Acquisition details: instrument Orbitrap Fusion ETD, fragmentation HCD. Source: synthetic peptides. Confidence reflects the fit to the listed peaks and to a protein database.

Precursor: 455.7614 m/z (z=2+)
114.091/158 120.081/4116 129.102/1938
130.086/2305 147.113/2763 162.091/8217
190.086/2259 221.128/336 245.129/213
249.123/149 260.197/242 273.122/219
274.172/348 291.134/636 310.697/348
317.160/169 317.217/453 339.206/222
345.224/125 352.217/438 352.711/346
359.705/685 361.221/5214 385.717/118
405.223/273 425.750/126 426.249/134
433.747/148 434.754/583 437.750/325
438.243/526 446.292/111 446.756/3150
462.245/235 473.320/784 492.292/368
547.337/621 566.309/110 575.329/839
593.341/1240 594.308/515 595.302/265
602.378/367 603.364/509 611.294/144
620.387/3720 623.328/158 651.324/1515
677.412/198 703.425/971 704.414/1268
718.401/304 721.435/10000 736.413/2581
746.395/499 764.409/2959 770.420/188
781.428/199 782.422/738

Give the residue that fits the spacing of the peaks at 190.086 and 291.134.
The separation is 101.048, consistent with threonine (T) at residue mass 101.048.

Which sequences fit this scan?
[Acetyl]-FTFRGLK
Assignment confidence: 85%

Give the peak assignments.
120.08	F immonium
129.10	y_1-H2O
130.09	y_1-NH3
147.11	y_1
162.09	a_1
190.09	b_1
221.13	int. TF-CO
249.12	int. TF
260.20	y_2
273.12	b_2-H2O
291.13	b_2
310.70	y_5^2
317.16	b_5-H2O^2
317.22	y_3
352.22	y_6-H2O^2
352.71	y_6-NH3^2
361.22	y_6^2
405.22	int. TFR
446.76	precursor-H2O^2
462.25	int. TFRG
473.32	y_4
566.31	a_4
594.31	b_4
603.36	y_5-NH3
620.39	y_5
623.33	a_5
651.32	b_5
703.43	y_6-H2O
704.41	y_6-NH3
721.44	y_6
736.41	a_6
746.40	b_6-H2O
764.41	b_6